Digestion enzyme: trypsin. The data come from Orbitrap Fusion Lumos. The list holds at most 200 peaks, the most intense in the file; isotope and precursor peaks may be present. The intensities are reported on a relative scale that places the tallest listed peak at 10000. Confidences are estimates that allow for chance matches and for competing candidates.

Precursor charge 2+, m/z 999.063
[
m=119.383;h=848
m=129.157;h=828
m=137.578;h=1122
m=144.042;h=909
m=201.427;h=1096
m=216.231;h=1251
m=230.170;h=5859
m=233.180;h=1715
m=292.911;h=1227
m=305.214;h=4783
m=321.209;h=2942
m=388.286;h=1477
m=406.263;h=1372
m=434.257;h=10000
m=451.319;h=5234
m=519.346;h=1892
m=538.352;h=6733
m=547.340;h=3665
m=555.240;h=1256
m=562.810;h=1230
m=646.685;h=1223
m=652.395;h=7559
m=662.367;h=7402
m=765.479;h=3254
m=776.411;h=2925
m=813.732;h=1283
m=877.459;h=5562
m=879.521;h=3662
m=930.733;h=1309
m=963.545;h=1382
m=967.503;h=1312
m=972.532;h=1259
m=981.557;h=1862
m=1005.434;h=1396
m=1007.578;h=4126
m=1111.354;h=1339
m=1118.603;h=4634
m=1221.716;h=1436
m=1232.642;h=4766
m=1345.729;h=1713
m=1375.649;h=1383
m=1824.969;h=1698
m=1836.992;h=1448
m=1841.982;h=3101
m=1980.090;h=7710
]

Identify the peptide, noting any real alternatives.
{"(tmtpro)-EIDNTLQNINSK(tmtpro)": "firm, 99%"}

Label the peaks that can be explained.
451.319 [y1], 538.352 [y2], 652.395 [y3], 765.479 [y4], 879.521 [y5], 1007.578 [y6], 1221.716 [y8], 434.257 [b1], 547.340 [b2], 662.367 [b3], 776.411 [b4], 877.459 [b5], 1118.603 [b7], 1232.642 [b8], 1345.729 [b9], 972.532 [b6-H2O], 406.263 [a1], 519.346 [a2], 305.214 [intact tag]

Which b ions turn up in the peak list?
b1, b2, b3, b4, b5, b7, b8 and b9.

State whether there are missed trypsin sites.
None.

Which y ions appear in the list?
y1, y2, y3, y4, y5, y6 and y8.

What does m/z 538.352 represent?
The identity of the m/z 538.352 peak is y2: the last 2 residues (SK), charge 1+.